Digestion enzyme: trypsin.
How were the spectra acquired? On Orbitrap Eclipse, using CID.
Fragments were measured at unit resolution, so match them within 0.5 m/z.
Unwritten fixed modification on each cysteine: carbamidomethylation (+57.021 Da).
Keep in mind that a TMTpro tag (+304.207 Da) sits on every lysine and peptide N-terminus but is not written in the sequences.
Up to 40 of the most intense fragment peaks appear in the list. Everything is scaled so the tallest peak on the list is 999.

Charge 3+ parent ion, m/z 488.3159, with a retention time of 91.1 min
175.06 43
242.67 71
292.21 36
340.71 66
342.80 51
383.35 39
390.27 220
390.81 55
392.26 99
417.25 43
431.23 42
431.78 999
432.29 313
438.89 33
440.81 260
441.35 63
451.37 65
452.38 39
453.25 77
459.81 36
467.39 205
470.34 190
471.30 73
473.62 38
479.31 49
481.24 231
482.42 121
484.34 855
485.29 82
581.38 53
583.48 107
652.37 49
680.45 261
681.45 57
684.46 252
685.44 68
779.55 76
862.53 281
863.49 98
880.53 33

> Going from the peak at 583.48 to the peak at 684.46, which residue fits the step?
With a residue mass of 101.05, threonine (T) matches the gap of 100.98.

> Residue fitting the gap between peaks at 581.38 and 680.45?
The difference is 99.07, which corresponds to valine (V), residue mass 99.07.

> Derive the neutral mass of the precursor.
1461.926 Da, which is the difference m/z − 1.00728 multiplied by 3.

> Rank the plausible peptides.
LYVVTVPLVR
ID confidence: 99%
Not ruled out: none

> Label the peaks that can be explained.
ion	m/z
y1	175.06
y4	484.34
y4++	242.67
y5	583.48
y5++	292.21
y6	684.46
y6++	342.80
y7++	392.26
b2	581.38
b3	680.45
b4	779.55
b5	880.53
b5++	440.81
y4-NH3	467.39
y7-H2O++	383.35
b5-H2O	862.53
b5-H2O++	431.78
b6-H2O++	481.24
a3	652.37
a1 or b4++	390.27
y4 13C	485.29
b3 13C	681.45
y6 13C	685.44
b5-H2O 13C	863.49

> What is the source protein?
Acylhydrolase (KY5_6656c, A0A291QJN2), residues 178 to 187.

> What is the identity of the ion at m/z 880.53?
The peak at m/z 880.53 is assigned to b5, which represents the first 5 residues (LYVVT), charge 1+.